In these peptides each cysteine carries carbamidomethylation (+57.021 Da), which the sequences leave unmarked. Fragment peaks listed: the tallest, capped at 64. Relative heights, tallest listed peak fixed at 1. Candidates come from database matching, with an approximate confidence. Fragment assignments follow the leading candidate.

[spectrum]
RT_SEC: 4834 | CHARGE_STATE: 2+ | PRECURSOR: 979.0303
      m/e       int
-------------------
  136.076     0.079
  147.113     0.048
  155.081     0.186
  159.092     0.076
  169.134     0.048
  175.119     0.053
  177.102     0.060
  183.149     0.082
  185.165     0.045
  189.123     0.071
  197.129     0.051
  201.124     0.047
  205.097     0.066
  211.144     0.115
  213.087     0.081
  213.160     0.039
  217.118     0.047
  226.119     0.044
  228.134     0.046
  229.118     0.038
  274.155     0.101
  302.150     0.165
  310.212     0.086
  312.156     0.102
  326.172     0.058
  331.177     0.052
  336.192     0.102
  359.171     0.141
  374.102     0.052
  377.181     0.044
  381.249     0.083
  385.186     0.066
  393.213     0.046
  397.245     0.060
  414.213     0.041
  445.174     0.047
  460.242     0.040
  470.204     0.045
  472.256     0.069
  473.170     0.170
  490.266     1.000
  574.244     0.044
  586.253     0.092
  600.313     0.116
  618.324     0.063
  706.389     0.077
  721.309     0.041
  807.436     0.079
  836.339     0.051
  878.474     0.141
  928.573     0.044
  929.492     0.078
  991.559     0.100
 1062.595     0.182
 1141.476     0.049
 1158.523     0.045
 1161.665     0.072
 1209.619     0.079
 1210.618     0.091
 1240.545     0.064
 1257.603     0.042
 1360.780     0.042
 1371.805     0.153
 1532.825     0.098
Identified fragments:
147.11 → y1+
928.57 → y8+
1360.78 → y12+
1532.83 → y14+
929.49 → y17++
197.13 → b2+
312.16 → b3+
1158.52 → b11+
1257.60 → b12+
169.13 → a2+
Peptide: VPDIGDFDAVEVIEVLVK
Certainty: good
Modifications: none; Molecular formula: C90H145N19O29; Theoretical neutral mass: 1956.0456 Da; Explained intensity: 10%; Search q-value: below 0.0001; Protein match: Dihydrolipoyl dehydrogenase (pdhL, Q0KBV8); Protein positions: 8-25; Taxon: Cupriavidus necator; Neutral mass: 1956.046 Da; Order not shown by the fragments: G5-D6, F7-V10, I13-V17

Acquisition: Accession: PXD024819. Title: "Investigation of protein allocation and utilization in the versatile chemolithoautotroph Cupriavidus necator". The sample was sourced from Cupriavidus necator H16. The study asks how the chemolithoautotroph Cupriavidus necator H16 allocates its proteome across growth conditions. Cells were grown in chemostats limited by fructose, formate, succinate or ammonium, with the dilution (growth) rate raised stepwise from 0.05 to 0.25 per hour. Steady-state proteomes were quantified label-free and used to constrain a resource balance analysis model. Sample details: strain: H16 (DSM 428); genome: GCA_000009285.2; material: whole cells; setting: chemostat steady state; medium: minimal medium, ammonium limitation (fructose carbon source); dilution rate: 0.20 per hour. The proteins had been digested by trypsin. Spectra from Q Exactive HF, fragmentation method HCD.